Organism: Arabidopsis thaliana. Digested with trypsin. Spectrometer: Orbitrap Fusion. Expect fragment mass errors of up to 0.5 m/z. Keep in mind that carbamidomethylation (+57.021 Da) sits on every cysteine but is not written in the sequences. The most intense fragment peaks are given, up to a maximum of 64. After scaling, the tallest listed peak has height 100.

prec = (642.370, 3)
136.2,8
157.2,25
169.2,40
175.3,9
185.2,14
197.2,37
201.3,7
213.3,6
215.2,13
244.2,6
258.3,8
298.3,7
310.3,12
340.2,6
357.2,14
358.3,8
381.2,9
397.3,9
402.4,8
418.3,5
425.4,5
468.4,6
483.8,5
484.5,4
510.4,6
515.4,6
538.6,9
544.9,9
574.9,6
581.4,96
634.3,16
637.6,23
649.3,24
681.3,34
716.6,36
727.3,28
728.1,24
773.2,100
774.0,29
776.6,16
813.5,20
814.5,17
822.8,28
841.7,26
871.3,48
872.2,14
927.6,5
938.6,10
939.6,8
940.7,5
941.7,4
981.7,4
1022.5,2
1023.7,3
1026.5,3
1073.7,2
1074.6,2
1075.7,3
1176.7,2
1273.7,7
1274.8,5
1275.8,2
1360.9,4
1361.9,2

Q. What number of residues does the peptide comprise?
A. 17 amino acid residues.

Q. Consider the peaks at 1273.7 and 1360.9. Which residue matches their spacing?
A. Taking the difference yields 87.2, in agreement with serine (S), residue mass 87.0.

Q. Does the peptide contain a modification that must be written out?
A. No modification to report.

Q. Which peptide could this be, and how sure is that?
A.
* ALPVIASPTHYLFQIVR - secure

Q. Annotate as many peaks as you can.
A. 175.3 [y1]; 515.4 [y4]; 258.3 [y4++]; 938.6 [y7]; 1075.7 [y8]; 538.6 [y8++]; 1176.7 [y9]; 1273.7 [y10]; 637.6 [y10++]; 425.4 [y10+++]; 1360.9 [y11]; 681.3 [y11++]; 716.6 [y12++]; 773.2 [y13++]; 822.8 [y14++]; 871.3 [y15++]; 581.4 [y15+++]; 927.6 [y16++]; 185.2 [b2]; 381.2 [b4]; 813.5 [y14-H2O++]; 634.3 [b7-H2O]; 157.2 [a2 or y1-H2O]; 136.2 [immonium Y]; 1274.8 [y10 M+1]; 1361.9 [y11 M+1]

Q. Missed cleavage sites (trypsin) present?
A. No site was missed.

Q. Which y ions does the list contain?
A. y1, y4, y7, y8, y9, y10, y11, y12, y13, y14, y15 and y16.

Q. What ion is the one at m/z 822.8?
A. The signal at m/z 822.8 corresponds to y14++, namely the last 14 residues (VIASPTHYLFQIVR), charge 2+.